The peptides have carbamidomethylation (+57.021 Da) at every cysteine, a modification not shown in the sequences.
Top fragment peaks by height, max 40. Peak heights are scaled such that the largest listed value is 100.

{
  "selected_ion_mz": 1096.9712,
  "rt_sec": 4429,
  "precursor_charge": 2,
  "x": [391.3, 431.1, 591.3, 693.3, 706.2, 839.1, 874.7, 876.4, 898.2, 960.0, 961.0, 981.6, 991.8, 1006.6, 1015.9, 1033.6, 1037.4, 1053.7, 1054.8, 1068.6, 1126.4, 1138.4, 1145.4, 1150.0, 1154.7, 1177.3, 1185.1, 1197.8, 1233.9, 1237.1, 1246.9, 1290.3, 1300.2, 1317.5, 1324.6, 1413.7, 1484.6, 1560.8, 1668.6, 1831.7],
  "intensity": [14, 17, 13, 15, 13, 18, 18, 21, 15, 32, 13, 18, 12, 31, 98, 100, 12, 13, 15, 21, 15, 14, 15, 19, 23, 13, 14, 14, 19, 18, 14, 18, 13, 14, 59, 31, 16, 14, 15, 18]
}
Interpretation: [Formyl]-TQFNNNEYSQDLDAYNTK
Estimated confidence: 40%
Precursor neutral mass: 2191.928 Da
Labelled peaks:
- y10, 1154.7
- b7, 876.4
- b15, 1831.7
- b9, 1126.4
- y6-H2O, 693.3
- b14, 1668.6
- y11, 1317.5
- y13, 1560.8

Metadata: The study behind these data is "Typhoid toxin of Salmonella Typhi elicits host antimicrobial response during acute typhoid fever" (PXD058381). Organism: Homo sapiens. Sample conditions: material: blood plasma, immunodepleted of 14 abundant proteins. Protease for the digest: trypsin. For these measurements the instrument was LTQ Orbitrap Elite and fragmentation was done by CID. Fragments were measured at unit resolution, so match them within 0.5 m/z.